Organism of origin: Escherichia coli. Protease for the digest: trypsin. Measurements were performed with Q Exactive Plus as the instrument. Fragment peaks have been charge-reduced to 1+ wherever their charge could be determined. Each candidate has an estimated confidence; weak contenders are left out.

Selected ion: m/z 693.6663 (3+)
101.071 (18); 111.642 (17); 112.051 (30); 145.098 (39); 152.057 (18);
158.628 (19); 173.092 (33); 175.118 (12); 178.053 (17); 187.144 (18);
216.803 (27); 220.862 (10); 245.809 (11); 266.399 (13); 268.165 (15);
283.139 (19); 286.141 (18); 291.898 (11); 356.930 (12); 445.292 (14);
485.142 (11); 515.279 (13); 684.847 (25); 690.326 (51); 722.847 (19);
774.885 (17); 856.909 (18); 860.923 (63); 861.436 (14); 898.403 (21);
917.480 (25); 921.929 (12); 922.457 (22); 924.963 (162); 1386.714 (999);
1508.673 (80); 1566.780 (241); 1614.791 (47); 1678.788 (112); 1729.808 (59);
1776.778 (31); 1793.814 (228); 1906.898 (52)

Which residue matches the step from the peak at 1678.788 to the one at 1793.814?
With a residue mass of 115.027, aspartate (D) matches the gap of 115.026.

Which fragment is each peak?
- 145.098: a2
- 173.092: b2
- 175.118: y1
- 268.165: b3-H2O
- 286.141: internal IDG
- 445.292: y4
- 690.326: y12(2+)
- 917.480: y8
- 1508.673: y13
- 1614.791: y15-CH4SO
- 1678.788: y15
- 1729.808: y16-CH4SO
- 1776.778: b17
- 1793.814: y16
- 1906.898: y17

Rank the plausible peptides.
{"ATIDGLENM(ox)NSPEM(ox)VAAKR": "99%"}

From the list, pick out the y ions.
y1, y4, y8, y12, y13, y15, y16 and y17.

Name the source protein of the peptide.
Small ribosomal subunit protein uS5 (rpsE, P0A7W3), residues 139 to 157.